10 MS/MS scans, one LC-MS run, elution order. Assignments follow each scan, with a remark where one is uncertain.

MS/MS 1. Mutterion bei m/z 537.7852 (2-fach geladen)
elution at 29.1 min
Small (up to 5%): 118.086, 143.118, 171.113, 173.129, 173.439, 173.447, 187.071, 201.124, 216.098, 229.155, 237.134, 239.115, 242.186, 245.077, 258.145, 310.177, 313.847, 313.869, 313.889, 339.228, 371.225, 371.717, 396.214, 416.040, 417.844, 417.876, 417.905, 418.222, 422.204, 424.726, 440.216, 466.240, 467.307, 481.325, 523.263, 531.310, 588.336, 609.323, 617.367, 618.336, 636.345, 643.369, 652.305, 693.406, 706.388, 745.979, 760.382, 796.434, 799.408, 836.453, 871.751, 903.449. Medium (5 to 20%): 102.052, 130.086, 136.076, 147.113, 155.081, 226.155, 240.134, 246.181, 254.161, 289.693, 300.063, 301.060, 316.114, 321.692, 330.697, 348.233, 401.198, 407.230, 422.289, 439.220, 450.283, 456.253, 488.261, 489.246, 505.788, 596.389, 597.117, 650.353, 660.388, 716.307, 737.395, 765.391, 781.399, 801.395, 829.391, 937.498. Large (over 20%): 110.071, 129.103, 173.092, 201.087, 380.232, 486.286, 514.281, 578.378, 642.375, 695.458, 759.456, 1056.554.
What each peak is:
y1 +K 147.113
y3 +YE 439.220
y5 +GL 609.323
y7 +NI 836.453
y8 +T 937.498
b2 +HT 239.115
b4 +NI 466.240
b5 +G 523.263
b6 +L 636.345
b7 +Y 799.408
y1-H2O 129.103
y1-NH3 130.086
y2-H2O 258.145
b6-H2O 618.336
b7-H2O 781.399
H immonium 110.071
Y immonium 136.076
Peptide: HTNIGLYEK (90%)

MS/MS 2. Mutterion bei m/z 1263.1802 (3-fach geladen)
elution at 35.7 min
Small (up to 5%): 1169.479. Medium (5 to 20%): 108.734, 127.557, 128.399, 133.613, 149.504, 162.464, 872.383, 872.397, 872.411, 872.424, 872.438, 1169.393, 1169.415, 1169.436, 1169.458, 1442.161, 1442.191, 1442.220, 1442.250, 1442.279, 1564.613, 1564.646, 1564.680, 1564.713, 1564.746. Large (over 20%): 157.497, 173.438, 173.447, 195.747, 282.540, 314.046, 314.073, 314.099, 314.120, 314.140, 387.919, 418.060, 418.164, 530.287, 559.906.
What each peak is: no ion series assigned
Peptide: no reliable match

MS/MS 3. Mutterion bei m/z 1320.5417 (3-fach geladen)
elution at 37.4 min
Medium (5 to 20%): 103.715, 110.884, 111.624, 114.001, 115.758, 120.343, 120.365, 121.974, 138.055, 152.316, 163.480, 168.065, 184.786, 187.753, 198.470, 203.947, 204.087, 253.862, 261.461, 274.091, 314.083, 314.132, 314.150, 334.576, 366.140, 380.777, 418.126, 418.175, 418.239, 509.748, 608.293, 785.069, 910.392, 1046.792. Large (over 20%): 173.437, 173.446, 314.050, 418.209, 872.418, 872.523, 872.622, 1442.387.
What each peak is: no ion series assigned
Peptide: no peptide assigned

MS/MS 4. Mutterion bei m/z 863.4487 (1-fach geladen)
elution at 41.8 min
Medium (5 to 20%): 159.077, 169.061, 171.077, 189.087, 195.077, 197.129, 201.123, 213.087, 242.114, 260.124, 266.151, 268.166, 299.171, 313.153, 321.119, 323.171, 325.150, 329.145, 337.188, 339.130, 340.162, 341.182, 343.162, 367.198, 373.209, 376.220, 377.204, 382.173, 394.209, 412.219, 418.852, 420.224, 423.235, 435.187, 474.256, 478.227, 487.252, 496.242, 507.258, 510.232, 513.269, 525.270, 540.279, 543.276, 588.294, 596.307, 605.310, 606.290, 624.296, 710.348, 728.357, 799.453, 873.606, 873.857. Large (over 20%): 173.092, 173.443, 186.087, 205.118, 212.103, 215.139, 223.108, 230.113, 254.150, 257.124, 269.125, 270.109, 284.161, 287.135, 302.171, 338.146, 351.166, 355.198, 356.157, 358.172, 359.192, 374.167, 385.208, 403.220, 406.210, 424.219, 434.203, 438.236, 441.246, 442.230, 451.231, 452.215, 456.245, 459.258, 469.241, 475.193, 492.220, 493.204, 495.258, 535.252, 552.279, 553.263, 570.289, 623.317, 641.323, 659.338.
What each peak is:
y2 +SV 205.118
y4 +TA 377.204
b2 +GQ 186.087
b3 +T 287.135
b4 +S 374.167
b5 +L 487.252
b6 +T 588.294
b7 +A 659.338
y4-H2O 359.192
b4-H2O 356.157
b5-H2O 469.241
b6-H2O 570.289
b7-H2O 641.323
b8-H2O 728.357
a5 459.258
internal TAS-H2O 242.114
internal TAS 260.124
internal TSL-H2O 284.161
internal TSL 302.171
internal SLTA 373.209
internal TSLT 403.220
Peptide: GQTSLTASV (95%)

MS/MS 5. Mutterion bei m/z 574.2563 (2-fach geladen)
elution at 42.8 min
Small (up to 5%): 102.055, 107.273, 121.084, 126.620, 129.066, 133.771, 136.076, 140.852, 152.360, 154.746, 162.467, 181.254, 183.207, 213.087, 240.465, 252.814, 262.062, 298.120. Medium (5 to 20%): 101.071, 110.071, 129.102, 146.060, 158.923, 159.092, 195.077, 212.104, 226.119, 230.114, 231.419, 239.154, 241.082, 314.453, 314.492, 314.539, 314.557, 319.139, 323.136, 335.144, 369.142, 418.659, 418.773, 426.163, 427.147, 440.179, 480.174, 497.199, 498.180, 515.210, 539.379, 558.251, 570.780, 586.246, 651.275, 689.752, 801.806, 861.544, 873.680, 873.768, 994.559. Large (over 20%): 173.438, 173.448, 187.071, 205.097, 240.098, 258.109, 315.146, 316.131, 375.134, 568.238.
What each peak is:
y1 +W 205.097
b2 +QE 258.109
b5 +GEA 515.210
b6 +A 586.246
y2-H2O 315.146
y2-NH3 316.131
b2-H2O 240.098
b2-NH3 241.082
b4-H2O 426.163
b4-NH3 427.147
b5-H2O 497.199
b5-NH3 498.180
b6-H2O 568.238
a1 101.071
a2 230.114
a6 558.251
E immonium 102.055
W immonium 159.092
Peptide: QEGEAATQQW (90%)

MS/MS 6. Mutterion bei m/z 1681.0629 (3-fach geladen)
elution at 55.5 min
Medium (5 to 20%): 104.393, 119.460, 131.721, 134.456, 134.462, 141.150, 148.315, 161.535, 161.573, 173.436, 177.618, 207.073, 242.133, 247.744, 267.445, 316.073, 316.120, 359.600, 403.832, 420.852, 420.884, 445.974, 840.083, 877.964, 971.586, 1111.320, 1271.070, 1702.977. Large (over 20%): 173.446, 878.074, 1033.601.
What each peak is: no ion series assigned
Peptide: unknown

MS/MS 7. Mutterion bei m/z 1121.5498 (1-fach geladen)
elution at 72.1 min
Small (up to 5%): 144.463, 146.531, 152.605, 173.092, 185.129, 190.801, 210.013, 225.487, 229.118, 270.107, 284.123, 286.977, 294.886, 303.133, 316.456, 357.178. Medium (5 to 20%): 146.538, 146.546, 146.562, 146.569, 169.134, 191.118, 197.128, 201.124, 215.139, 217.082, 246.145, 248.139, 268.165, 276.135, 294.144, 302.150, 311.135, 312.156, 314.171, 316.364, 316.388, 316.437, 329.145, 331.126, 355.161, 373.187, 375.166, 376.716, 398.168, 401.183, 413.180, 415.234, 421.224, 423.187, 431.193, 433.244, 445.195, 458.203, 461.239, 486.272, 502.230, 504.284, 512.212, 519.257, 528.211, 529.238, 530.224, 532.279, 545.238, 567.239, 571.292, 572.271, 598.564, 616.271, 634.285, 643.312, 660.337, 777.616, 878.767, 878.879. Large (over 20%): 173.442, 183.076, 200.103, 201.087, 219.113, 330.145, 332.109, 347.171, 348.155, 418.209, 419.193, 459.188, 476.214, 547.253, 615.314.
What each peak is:
y2 +NL 246.145
b2 +AQ 200.103
b3 +F 347.171
b4 +A 418.209
b5 +E 547.253
b6 +I 660.337
y3-H2O 357.178
b5-H2O 529.238
b5-NH3 530.224
b6-NH3 643.312
a5 519.257
internal AEI 314.171
internal FAE-H2O 330.145
internal SEN 331.126
internal FAE 348.155
internal FAEI 461.239
internal QFAE 476.214
Peptide: AQFAEISENL (95%)

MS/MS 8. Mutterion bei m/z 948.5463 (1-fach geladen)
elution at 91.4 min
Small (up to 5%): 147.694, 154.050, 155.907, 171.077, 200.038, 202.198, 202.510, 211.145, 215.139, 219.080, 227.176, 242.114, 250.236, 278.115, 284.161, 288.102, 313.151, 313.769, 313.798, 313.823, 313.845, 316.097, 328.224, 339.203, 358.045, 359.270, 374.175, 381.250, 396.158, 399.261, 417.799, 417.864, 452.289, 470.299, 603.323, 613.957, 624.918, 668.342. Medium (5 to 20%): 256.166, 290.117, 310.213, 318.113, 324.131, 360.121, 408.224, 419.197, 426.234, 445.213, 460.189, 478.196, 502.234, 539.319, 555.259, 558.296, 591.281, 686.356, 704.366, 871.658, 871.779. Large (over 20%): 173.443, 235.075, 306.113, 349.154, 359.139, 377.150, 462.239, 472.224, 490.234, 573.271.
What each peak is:
b2 +SM[Oxidation] 235.075
b3 +A 306.113
b4 +A 377.150
b5 +I 490.234
b6 +I 603.323
b7 +T 704.366
y2-H2O 227.176
y3-H2O 328.224
b2-CH4SO 171.077
b3-CH4SO 242.114
b4-CH4SO 313.151
b4-H2O 359.139
b5-CH4SO 426.234
b5-H2O 472.224
b6-CH4SO 539.319
b7-H2O 686.356
a3 278.115
a4 349.154
a5 462.239
internal IT 215.139
internal M[Oxidation]A 219.080
internal AAI 256.166
internal M[Oxidation]AA 290.117
internal AIIT 399.261
Peptide: SM[Oxidation]AAIITLL (90%)

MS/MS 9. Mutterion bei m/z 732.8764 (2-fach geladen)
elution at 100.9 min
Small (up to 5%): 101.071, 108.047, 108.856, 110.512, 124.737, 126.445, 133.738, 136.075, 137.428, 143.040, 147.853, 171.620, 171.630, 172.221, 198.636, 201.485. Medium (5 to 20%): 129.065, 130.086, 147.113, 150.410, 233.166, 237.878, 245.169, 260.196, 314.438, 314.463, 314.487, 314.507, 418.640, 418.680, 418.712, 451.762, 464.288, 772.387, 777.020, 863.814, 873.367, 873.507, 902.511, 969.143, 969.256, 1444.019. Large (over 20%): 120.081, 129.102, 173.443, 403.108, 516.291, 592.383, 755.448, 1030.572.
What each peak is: no ion series assigned
Peptide: no peptide assigned

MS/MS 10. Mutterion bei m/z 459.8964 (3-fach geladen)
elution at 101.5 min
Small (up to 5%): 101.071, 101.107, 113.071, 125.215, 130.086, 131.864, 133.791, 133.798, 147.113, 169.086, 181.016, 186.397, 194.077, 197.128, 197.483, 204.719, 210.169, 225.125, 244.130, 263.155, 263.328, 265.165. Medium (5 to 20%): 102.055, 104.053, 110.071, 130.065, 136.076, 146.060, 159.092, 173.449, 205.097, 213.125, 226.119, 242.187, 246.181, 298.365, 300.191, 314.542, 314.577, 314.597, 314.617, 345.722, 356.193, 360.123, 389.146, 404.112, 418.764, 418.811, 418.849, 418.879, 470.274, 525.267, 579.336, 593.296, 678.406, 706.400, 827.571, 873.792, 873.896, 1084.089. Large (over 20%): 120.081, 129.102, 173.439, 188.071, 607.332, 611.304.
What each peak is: no ion series assigned
Peptide: unidentified

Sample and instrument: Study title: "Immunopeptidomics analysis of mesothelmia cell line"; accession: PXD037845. This sample is of Homo sapiens origin. HLA class I immunopeptidome of a patient-derived epithelioid mesothelioma cell line, explored to find candidate tumor antigens (cancer testis antigens, endogenous retrovirus-derived and modified peptides) for vaccines. HLA-I peptides were immunoprecipitated from one cell line and fractionated into 10 pooled RP-HPLC fractions, each analysed by LC-MS/MS. There was no protease digestion in this experiment. The instrument used was Orbitrap Fusion.